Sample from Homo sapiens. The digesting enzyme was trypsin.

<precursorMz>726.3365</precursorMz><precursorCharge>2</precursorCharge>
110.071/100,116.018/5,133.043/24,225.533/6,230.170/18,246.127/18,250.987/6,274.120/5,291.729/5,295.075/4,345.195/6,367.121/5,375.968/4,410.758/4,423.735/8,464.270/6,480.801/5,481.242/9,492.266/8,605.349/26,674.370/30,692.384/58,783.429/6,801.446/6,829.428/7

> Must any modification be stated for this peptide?
Yes - a TMT 6/10/11-plex tag on the N-terminus and carbamidomethylation on C6.

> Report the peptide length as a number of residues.
Residues: 10.

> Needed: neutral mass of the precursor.
1450.658 Da, from (m/z − 1.00728) × 2.

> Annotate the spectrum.
345.195 b1 +(tmt)-D, 492.266 b2 +F, 605.349 b3 +L, 692.384 b4 +S, 829.428 b5 +H, 674.370 b4-H2O, 464.270 a2, 801.446 a5, 246.127 internal-C(cam)L-CO, 274.120 internal-C(cam)L, 110.071 Imm-H, 133.043 Imm-C(cam), 230.170 cleaved tag

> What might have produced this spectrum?
(tmt)-DFLSHC(cam)LESD, probability 0.95

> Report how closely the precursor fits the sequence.
Theoretical m/z 726.3373; mass error -1.2 ppm.

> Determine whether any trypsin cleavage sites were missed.
There are none.